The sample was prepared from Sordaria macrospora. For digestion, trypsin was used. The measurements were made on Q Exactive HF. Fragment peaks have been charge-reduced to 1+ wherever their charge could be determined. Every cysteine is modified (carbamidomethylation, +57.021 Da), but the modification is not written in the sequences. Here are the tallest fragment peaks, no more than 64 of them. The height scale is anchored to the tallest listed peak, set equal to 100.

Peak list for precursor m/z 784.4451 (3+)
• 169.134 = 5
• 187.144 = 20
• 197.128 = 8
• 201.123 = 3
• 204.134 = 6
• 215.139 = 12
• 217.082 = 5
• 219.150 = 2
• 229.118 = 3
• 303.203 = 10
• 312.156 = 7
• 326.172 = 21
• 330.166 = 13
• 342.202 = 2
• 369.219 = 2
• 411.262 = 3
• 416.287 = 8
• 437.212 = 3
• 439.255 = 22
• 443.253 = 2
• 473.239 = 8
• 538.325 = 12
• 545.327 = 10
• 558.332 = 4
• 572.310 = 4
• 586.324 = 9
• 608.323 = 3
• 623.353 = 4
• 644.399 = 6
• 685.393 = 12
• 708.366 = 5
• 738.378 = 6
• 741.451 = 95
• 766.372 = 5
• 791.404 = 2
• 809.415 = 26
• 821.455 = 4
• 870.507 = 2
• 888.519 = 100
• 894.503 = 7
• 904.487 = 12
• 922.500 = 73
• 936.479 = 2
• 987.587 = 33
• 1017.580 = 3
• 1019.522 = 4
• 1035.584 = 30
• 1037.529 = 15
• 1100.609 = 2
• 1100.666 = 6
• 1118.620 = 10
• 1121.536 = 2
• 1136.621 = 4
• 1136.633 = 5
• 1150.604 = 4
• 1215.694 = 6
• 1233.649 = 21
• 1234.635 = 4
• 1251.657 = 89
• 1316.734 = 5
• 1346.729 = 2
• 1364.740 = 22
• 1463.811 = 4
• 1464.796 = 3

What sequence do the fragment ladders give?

The precursor sits at m/z 784.4451 with charge 3+, so the neutral mass is 2350.313 Da.

y ions read from the C-terminal end; the starting point is water plus a proton (19.018):
y2 204.134: +185.116 = possibly G + K (order not shown)
y3 303.203: +99.069 = V
y4 416.287: +113.084 = L/I
y5 545.327: +129.040 = E
y6 644.399: +99.072 = V
y7 741.451: +97.052 = P
y8 888.519: +147.068 = F
y9 987.587: +99.068 = V
y10 1100.666: +113.079 = L/I
y11 1215.694: +115.028 = D
From the end of the y ladder to the whole peptide (MH+): 1135.63 = a stretch of undetermined residues

b ladder as read from the N-terminus, with a proton (1.007) as the base:
b2 215.139: +214.132 = possibly L/I + T (order not shown)
b ion 623.353: +408.214 = a stretch of undetermined residues
b ion 738.378: +115.025 = D
b ion 809.415: +71.037 = A
b ion 922.500: +113.085 = L/I
b ion 1035.584: +113.084 = L/I
b ion 1136.633: +101.049 = T
b ion 1251.657: +115.024 = D
b ion 1364.740: +113.083 = L/I
b ion 1463.811: +99.071 = V

Result: [214.132 Da][408.214 Da]DALLTDLVFPVELV[185.116 Da], incomplete where a mass is shown. L = Leu or Ile.

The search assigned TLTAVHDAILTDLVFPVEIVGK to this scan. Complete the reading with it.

214.132: TL, 214.132 by calculation
408.214: TAVH, 408.212 by calculation
185.116: GK, 185.116 by calculation
Whole peptide: calculated 2350.315 Da, measured 2350.313.

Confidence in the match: 99%
Peak annotations: [(187.14, "a2"), (197.13, "b2-H2O"), (201.12, "int. DL-CO"), (204.13, "y2"), (215.14, "b2"), (217.08, "int. TD"), (229.12, "int. DL"), (303.20, "y3"), (312.16, "int. LTD-H2O"), (326.17, "int. PVE"), (330.17, "int. LTD"), (342.20, "int. VEI"), (416.29, "y4"), (437.21, "int. HDAI"), (439.26, "int. PVEI"), (443.25, "int. ILTD"), (473.24, "int. FPVE"), (538.33, "int. PVEIV"), (545.33, "y5"), (623.35, "b6"), (644.40, "y6"), (738.38, "b7"), (741.45, "y7"), (791.40, "b8-H2O"), (809.42, "b8"), (870.51, "y8-H2O"), (888.52, "y8"), (894.50, "a9"), (904.49, "b9-H2O"), (922.50, "b9"), (987.59, "y9"), (1017.58, "b10-H2O"), (1035.58, "b10"), (1100.67, "y10"), (1118.62, "b11-H2O"), (1136.63, "b11"), (1215.69, "y11"), (1233.65, "b12-H2O"), (1251.66, "b12"), (1346.73, "b13-H2O"), (1364.74, "b13"), (1463.81, "b14")]